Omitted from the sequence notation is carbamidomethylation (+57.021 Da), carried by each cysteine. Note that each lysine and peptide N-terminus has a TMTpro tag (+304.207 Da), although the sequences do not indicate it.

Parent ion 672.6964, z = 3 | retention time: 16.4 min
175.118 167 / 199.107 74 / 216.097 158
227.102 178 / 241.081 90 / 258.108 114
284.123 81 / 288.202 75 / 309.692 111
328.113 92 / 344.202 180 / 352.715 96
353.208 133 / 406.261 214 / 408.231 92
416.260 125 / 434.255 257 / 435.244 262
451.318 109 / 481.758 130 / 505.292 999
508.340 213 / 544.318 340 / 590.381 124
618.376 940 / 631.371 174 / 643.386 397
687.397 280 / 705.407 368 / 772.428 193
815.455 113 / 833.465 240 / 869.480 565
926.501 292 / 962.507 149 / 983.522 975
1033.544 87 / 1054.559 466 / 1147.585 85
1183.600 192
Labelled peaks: y1 = 175.118, y2 = 288.202, y3 = 416.260, y4 = 544.318, y5 = 643.386, y6 = 772.428, y7 = 869.480, y7++ = 435.244, y8 = 926.501, y9 = 983.522, y10 = 1054.559, y11 = 1183.600, b1 = 434.255, b2 = 505.292, b3 = 618.376, b4 = 705.407, b5 = 833.465, b6 = 962.507, b7 = 1033.544, b9 = 1147.585, b4-H2O = 687.397, b5-H2O = 815.455, a1 = 406.261, a3 = 590.381, internal PE-CO = 199.107, internal SQ = 216.097, internal PE = 227.102, internal QE = 258.108, internal GPE = 284.123
ID: EALSQEAGGPEVQQLR, high, 90%
Elemental formula: C79[13C]7H143N23[15N]2O30
Calculated mass: 2015.0608 Da
Precursor mass error: +3.2 ppm
Explained intensity: 86%
Bond coverage: 15 of 15
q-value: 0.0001
Precursor neutral mass: 2015.067 Da
Order not fixed by the main ion series: none

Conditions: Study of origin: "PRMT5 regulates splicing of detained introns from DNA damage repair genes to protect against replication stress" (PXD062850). organism=Homo sapiens. Recorded for this sample: material: Merkel cell carcinoma cells. Proteolysis was carried out with trypsin. MS/MS on Orbitrap Eclipse, fragmentation by HCD.